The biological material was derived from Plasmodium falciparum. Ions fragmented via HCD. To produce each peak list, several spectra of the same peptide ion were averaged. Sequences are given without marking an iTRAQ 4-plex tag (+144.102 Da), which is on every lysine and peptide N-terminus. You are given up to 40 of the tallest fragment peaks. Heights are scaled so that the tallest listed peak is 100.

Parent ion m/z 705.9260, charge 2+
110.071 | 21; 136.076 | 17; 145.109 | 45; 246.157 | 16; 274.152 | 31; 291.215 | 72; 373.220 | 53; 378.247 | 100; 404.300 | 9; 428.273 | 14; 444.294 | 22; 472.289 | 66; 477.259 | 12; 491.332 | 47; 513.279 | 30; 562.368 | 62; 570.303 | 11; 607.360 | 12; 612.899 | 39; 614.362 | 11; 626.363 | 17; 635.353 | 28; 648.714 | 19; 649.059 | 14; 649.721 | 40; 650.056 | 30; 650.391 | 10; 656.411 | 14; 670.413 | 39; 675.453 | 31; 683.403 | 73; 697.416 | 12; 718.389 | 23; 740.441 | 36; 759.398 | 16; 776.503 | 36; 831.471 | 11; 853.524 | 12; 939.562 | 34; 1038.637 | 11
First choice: EVVYTIALSK [0.99]
Modified residues: only the fixed ones
Molecular formula: C60[13C]6H111N13[15N]2O18
Backbone bonds with an ion: 9 of 9
Order taken from the database: none
Labelled peaks:
110.071 | 21 ?; 136.076 | 17 imm Y; 145.109 | 45 tag ion; 246.157 | 16 a(1); 274.152 | 31 b(1); 291.215 | 72 y(1); 373.220 | 53 b(2); 378.247 | 100 y(2); 404.300 | 9 ?; 428.273 | 14 ?; 444.294 | 22 a(3); 472.289 | 66 b(3); 477.259 | 12 ?; 491.332 | 47 y(3); 513.279 | 30 ?; 562.368 | 62 y(4); 570.303 | 11 ?; 607.360 | 12 a(4); 612.899 | 39 ?; 614.362 | 11 ?; 626.363 | 17 ?; 635.353 | 28 b(4); 648.714 | 19 ?; 649.059 | 14 ?; 649.721 | 40 ?; 650.056 | 30 ?; 650.391 | 10 ?; 656.411 | 14 ?; 670.413 | 39 ?; 675.453 | 31 y(5); 683.403 | 73 ?; 697.416 | 12 parent-NH3++; 718.389 | 23 b(5)-H2O; 740.441 | 36 ?; 759.398 | 16 ?; 776.503 | 36 y(6); 831.471 | 11 b(6)-H2O; 853.524 | 12 ?; 939.562 | 34 y(7); 1038.637 | 11 y(8)